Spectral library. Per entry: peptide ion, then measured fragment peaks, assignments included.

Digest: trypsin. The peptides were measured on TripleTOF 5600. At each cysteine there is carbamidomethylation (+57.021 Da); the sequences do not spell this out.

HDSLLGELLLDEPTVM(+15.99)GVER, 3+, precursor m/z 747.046
-----
175.117,585 (y1)
199.184,374
227.172,806
229.115,421
245.075,1333
253.089,383 (b2)
304.159,701 (y2)
326.244,441
340.122,475 (b3)
342.204,580 (internal-LLD)
358.156,801 (internal-LDE)
443.241,385
455.283,479 (internal-LLLD)
460.235,695
460.252,1833 (y4)
471.243,555 (internal-LLDE)
508.240,690 (y9-H2O++)
543.284,580 (y5-CH4SO)
566.281,1616
566.304,479 (b5)
584.331,586
607.284,2135 (y5)
607.307,701
623.318,479 (b6)
638.294,397
641.337,527
642.366,427
654.002,474
706.336,585
706.353,1006 (y6)
706.382,480
720.335,479
724.368,421 (a7)
734.357,691 (b7-H2O)
741.048,690 (parent-H2O+++)
743.396,949 (y7-CH4SO)
752.353,5052 (b7)
752.377,3167
807.391,479 (y7)
816.928,480 (b15++)
837.445,795 (y15++)
840.419,639
840.452,3430 (y8-CH4SO)
840.478,1555
841.442,758 (y8-CH4SO isotope)
847.434,638 (b8-H2O)
865.421,3125
865.429,1707
865.444,6191 (b8)
865.468,1823
866.489,474
886.442,1031 (y8-H2O)
890.438,532 (b16++)
904.439,10000
904.450,4727 (y8)
904.475,9648
932.480,632
933.447,422
950.519,580 (y17++)
951.519,718
960.509,857 (b9-H2O)
968.455,384
968.501,383 (b18++)
969.512,738
978.523,2595 (b9)
978.528,8281
979.482,633
1015.484,609 (y9-H2O)
1031.530,421
1033.496,2954 (y9)
1033.528,906
1069.646,746
1084.533,1223 (y10-CH4SO)
1085.500,421
1091.594,1080
1091.602,3022 (b10)
1091.627,965
1091.646,802
1092.576,474
1130.515,1224 (y10-H2O)
1130.606,685
1148.491,964
1148.530,6396 (y10)
1197.639,427
1206.620,853
1206.633,895 (b11)
1206.661,1549
1239.671,397
1243.606,585 (y11-H2O)
1243.619,371
1261.574,1338
1261.610,1979 (y11)
1335.660,1665
1335.666,2417 (b12)
1335.702,1722
1335.732,585
1336.643,532
1373.709,627
1492.896,1333
1613.833,1119
-----
Probability correct: 99%

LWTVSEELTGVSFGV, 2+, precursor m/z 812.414
-----
120.081,1874 (F immonium)
129.104,937
175.109,1171 (y2)
205.099,1171
207.116,1874
211.146,1034
235.103,2834
244.094,2108
274.122,945 (internal-SFG-H2O)
292.130,1171 (internal-SFG)
300.177,937 (b2)
322.178,1874 (y3)
327.180,1063
333.196,937
346.188,937
359.203,937
373.203,1874
383.215,1405 (b3-H2O)
391.199,1000 (y4-H2O)
401.213,2637 (b3)
409.209,9854 (y4)
418.230,1639
448.215,937
482.278,2576 (b4-H2O)
488.268,937
498.292,1063
500.280,1171 (b4)
527.262,937
565.271,1469
565.297,1663 (y6)
569.303,941 (b5-H2O)
587.320,1171 (b5)
601.317,1004
603.347,1171
611.321,1171
613.324,1199
630.389,941
655.315,1000
666.348,3071 (y7)
688.369,1639 (a6)
698.348,1643 (b6-H2O)
704.395,1234
716.345,2576
716.371,1663 (b6)
741.327,1000
779.436,1639 (y8)
794.373,1676
794.429,1639
797.473,1364
803.436,1765 (parent-H2O++)
837.394,1000
845.418,1405 (b7)
908.464,1639 (y9)
916.451,941
940.491,1405 (b8-H2O)
947.424,1234
958.475,1405 (b8)
980.503,1000
1041.534,1405 (b9-H2O)
1059.524,2117 (b9)
1059.582,937
1088.542,1299
1088.609,964
1098.504,1000
1098.571,1405 (b10-H2O)
1116.549,1768 (b10)
1133.630,1171
1134.610,1643
1197.618,2874 (b11-H2O)
1215.578,2856
1215.617,3069 (b11)
1215.655,4941
1280.713,1175
1281.677,1663
1347.733,468
1362.711,707
1380.778,473
1381.751,468
1506.755,2175 (b14)
1605.675,1703
1621.827,1874
1623.667,3108
1623.795,8569
1623.835,10000 (parent)
-----
Probability correct: 99%

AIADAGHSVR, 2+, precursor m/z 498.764
-----
110.072,1786 (H immonium)
157.136,8511 (a2)
159.109,973
175.117,1786 (y1)
185.128,2084 (b2)
225.101,1190 (internal-HS)
258.115,893
266.128,893 (internal-AGH)
279.112,893
282.121,893 (internal-GHS)
313.674,976 (y6++)
361.224,3303 (y3)
371.189,2084 (b4)
381.156,898 (internal-DAGH)
406.709,3333 (y8++)
424.199,1220
452.199,1350
521.216,595
539.242,595
555.303,2288 (y5)
565.280,595
566.273,595
591.300,893
608.328,978 (y6-H2O)
626.339,8452 (y6)
679.332,675
705.312,2380 (b8-H2O)
710.340,973
741.343,2661
741.375,4495 (y7)
794.406,595 (y8-H2O)
795.388,893 (y8-NH3)
812.395,10000 (y8)
812.448,1488
813.423,1271
822.417,1053 (b9)
1016.448,595
1018.523,595
-----
Probability correct: 99%

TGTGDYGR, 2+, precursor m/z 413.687
-----
131.080,1852 (a2)
136.077,4939 (Y immonium)
155.085,1852
197.084,1400
245.031,1852
320.128,1235
330.178,1246
395.205,10000 (y3)
404.682,3704 (parent-H2O++)
482.294,1400
510.232,1235 (y4)
567.255,3252 (y5)
585.302,1400
656.331,1235
725.321,2018 (y7)
-----
Probability correct: 99%